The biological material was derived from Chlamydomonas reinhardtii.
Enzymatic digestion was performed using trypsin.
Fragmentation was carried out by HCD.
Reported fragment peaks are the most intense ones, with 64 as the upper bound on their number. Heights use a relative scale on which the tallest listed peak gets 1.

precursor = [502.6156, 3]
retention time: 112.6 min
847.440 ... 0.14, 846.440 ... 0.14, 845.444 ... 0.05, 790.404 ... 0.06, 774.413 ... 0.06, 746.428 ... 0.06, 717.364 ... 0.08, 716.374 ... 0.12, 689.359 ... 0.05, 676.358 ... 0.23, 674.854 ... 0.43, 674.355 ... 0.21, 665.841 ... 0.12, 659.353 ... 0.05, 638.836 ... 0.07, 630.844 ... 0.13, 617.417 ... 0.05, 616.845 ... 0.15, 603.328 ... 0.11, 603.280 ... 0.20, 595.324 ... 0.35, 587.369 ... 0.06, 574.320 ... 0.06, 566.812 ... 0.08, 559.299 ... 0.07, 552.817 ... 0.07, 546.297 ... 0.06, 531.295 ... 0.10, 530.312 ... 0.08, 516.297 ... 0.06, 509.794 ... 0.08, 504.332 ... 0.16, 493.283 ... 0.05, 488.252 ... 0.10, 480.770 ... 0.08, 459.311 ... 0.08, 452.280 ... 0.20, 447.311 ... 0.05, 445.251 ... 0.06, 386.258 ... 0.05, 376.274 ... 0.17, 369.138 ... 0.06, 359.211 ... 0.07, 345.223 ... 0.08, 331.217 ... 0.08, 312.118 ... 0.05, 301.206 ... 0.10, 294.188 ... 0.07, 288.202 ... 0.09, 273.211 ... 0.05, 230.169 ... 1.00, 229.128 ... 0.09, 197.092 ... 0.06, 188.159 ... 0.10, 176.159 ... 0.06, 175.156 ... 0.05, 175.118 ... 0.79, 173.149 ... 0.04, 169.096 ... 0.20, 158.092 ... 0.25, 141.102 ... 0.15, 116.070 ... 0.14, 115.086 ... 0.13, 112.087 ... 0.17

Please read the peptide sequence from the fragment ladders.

The precursor ion (m/z 502.6156, charge 3+) has a neutral mass of 1504.825 Da.

y ladder, read from the C-terminal end, beginning with water plus a proton (19.018):
y1 175.118: +156.100 = R
y? 445.251: +270.133 = a gap that may be N + R (this step gives no order)
y? 546.297: +101.046 = T
From the last y ion up to MH+: 959.54 = a gap, left open

With a proton (1.007) as the starting point, the b ladder from the N-terminus reads:
b1 359.211: +358.204 = E with the terminal +229.16
b2 488.252: +129.041 = E
b3 603.280: +115.028 = D

Across the two ladders, b 603.280 to the complement of y 546.297: 357.26 = K(+229.16)

That gives (tmt)-EEDK(tmt)T[gap 270.133]R; these steps do not settle the rest.

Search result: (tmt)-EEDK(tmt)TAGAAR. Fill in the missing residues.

The gap of 270.133 is AGAA, calculated 270.133.
The whole peptide comes to 1504.825 Da, against 1504.825 measured.

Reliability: 0.99
Assignments: 112.087 [Imm-R-NH3], 158.092 [y1-NH3], 175.118 [y1], 229.128 [y2-NH3], 230.169 [tag ion], 331.217 [a1], 359.211 [b1], 445.251 [y5], 452.280 [y7++], 480.770 [b4++], 488.252 [b2], 509.794 [y8++], 531.295 [b5++], 546.297 [y6], 566.812 [b6++], 574.320 [y9++], 587.369 [internal K(tmt)TAG], 595.324 [b7++], 603.280 [b3], 630.844 [b8++]
Looks chimeric with: (tmt)-ATQEGLR/2 at m/z 502.29, with 288.202 [y2], 345.223 [y3], 530.312 [b3], 659.353 [b4], 716.374 [b5]